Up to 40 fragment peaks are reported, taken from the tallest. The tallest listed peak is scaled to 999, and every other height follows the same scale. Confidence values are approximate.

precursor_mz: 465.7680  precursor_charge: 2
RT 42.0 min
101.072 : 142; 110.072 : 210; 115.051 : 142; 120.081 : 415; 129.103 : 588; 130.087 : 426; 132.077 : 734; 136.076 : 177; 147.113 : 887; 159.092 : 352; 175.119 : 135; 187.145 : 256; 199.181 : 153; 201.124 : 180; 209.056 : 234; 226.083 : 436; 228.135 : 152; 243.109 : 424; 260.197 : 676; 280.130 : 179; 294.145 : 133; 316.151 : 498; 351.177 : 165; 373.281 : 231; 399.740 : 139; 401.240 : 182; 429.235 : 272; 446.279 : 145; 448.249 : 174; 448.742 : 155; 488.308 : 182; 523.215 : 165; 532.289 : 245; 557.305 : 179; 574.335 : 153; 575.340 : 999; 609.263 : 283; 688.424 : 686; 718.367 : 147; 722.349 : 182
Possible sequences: {"NQLSDILK": 0.99}
Calculated monoisotopic mass: 929.5182 Da; Neutral mass: 929.521 Da; Residues whose order the peaks leave open: N1-Q2
Peak assignments:
101.072 : 142 (Q immonium); 110.072 : 210 (?); 115.051 : 142 (?); 120.081 : 415 (?); 129.103 : 588 (y1-H2O); 130.087 : 426 (y1-NH3); 132.077 : 734 (?); 136.076 : 177 (?); 147.113 : 887 (y1); 159.092 : 352 (?); 175.119 : 135 (?); 187.145 : 256 (?); 199.181 : 153 (?); 201.124 : 180 (int LS); 209.056 : 234 (?); 226.083 : 436 (b2-NH3); 228.135 : 152 (?); 243.109 : 424 (b2); 260.197 : 676 (y2); 280.130 : 179 (?); 294.145 : 133 (?); 316.151 : 498 (int LSD); 351.177 : 165 (?); 373.281 : 231 (y3); 399.740 : 139 (y7-H2O^2); 401.240 : 182 (?); 429.235 : 272 (int LSDI); 446.279 : 145 (?); 448.249 : 174 (?); 448.742 : 155 (?); 488.308 : 182 (y4); 523.215 : 165 (?); 532.289 : 245 (?); 557.305 : 179 (?); 574.335 : 153 (?); 575.340 : 999 (y5); 609.263 : 283 (?); 688.424 : 686 (y6); 718.367 : 147 (?); 722.349 : 182 (?)

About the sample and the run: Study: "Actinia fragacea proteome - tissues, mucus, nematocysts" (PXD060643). Sample: Actinia fragacea. Proteolysis was carried out with trypsin. Data were collected with HCD fragmentation on Q Exactive HF.